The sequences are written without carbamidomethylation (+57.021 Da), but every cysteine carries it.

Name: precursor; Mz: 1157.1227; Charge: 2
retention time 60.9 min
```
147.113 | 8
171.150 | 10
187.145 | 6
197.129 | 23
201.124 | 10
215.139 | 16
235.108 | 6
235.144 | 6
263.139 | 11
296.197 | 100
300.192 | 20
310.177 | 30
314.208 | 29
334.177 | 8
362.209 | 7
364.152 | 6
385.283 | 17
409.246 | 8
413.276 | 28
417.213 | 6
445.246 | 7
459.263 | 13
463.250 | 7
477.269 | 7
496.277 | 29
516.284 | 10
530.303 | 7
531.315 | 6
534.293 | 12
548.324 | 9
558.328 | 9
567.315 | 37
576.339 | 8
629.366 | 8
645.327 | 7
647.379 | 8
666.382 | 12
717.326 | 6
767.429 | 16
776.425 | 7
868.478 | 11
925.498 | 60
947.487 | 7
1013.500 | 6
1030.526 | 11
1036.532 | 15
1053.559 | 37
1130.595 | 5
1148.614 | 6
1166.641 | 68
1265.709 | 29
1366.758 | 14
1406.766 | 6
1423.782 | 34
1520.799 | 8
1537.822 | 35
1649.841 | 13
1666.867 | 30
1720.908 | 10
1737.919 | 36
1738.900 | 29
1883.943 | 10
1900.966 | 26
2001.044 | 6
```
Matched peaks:
147.113	y1
310.177	y2
409.246	y3
496.277	y4
567.315	y5
666.382	y6
767.429	y7
868.478	y8
925.498	y9
1053.559	y10
1166.641	y11
1265.709	y12
1366.758	y13
1423.782	y14
1537.822	y15
1666.867	y16
1737.919	y17
1900.966	y18
215.139	b2
314.208	b3
413.276	b4
576.339	b5
647.379	b6
776.425	b7
947.487	b9
1036.532	y10-17
1406.766	y14-17
1520.799	y15-17
1649.841	y16-17
1883.943	y18-17
197.129	b2-18
296.197	b3-18
558.328	b5-18
629.366	b6-18
1030.526	b10-18
187.145	a2
385.283	a4
1148.614	p-17(2+)
201.124	int. TV
235.108	int. YA
235.144	int. VY-28
263.139	int. VY
300.192	int. TVV
334.177	int. VYA
362.209	int. VVY
364.152	int. YAE
Possible sequences:
#1 ITVVYAENGTVLQGTTVASVYK, 99%
Calculated mass: 2312.2264 Da
Taxon: Mus musculus

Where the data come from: The sample originates from Mus musculus. The study asks how loss of the intracellular protein disulphide isomerase ERp5 (Pdia6) affects platelet ER stress and secretion, using mice with a platelet-specific ERp5 knockout (Pf4Cre+/ERp5fl/fl) and wild-type controls. Platelet lysates and thrombin-activated releasates were profiled by label-free proteomics. Experimental condition: genotype: wild type; material: platelet releasate; treatment: thrombin 0.5 U/ml; time: 5 min; sex: male. The protein sample was treated with trypsin for digestion. Instrument: Q Exactive HF, HCD.